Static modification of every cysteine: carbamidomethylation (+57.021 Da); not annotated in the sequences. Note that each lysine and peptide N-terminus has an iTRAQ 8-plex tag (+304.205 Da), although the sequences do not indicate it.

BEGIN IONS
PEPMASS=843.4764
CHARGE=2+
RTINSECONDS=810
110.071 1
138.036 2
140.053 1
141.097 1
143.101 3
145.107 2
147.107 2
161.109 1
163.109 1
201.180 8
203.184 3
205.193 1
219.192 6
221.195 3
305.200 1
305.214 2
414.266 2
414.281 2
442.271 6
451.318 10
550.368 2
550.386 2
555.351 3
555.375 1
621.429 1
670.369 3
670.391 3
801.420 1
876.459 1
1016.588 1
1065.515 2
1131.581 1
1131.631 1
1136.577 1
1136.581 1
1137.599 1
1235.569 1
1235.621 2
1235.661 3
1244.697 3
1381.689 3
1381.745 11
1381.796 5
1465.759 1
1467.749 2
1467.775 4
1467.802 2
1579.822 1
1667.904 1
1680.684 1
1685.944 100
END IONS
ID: HLDMTYAVK [high]
Formula: C62[13C]14H124N18[15N]2O20S; Theoretical neutral mass: 1684.9432 Da; Share of listed intensity explained: 63%; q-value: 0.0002; Observed mass: 1684.938 Da
Identified fragments:
451.318  y1
550.386  y2
621.429  y3
1016.588  y6
1131.581  y7
1244.697  y8
442.271  b1
555.351  b2
670.391  b3
801.420  b4
1065.515  b6
1136.577  b7
1235.621  b8
414.281  a1
1685.944  precursor
110.071  Imm-H
305.214  cleaved tag

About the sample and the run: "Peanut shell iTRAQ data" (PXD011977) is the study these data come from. Organism of origin: Arachis hypogaea. Sample details: run type: fraction series; material: shell; extract: high-pH reversed-phase peptide fraction; itraq channels: mixed treatment conditions. Digested with trypsin. Spectra from TripleTOF 5600.